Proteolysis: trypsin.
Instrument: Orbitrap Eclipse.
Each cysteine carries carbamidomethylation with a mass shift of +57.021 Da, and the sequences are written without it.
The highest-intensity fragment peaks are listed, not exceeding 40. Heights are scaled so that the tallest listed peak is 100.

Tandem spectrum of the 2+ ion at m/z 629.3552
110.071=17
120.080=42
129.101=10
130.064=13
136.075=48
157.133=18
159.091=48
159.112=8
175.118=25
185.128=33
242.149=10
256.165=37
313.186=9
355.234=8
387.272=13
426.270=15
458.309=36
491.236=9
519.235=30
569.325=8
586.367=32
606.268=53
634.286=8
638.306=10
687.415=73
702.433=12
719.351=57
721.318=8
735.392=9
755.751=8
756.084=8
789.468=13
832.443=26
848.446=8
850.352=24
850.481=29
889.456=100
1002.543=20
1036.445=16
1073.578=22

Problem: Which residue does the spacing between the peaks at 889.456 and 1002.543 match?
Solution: The observed gap, 113.087, agrees with the residue mass of leucine or isoleucine (L/I), 113.084.

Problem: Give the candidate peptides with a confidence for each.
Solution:
* ALALGLLSPSCR: 0.99

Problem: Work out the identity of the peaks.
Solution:
157.13	a2
175.12	y1
185.13	b2
242.15	internal ALG
256.17	b3
355.23	internal LALG
426.27	b5
519.24	y4
606.27	y5
719.35	y6
832.44	y7
889.46	y8
1002.54	y9
1073.58	y10
Looks chimeric with: KDENFSEWYTQAIVR (3+, m/z 629.31): y3 387.27, y4 458.31, y5 586.37, b5 634.29, y6 687.42, b6 721.32, y7 850.48, b8 1036.45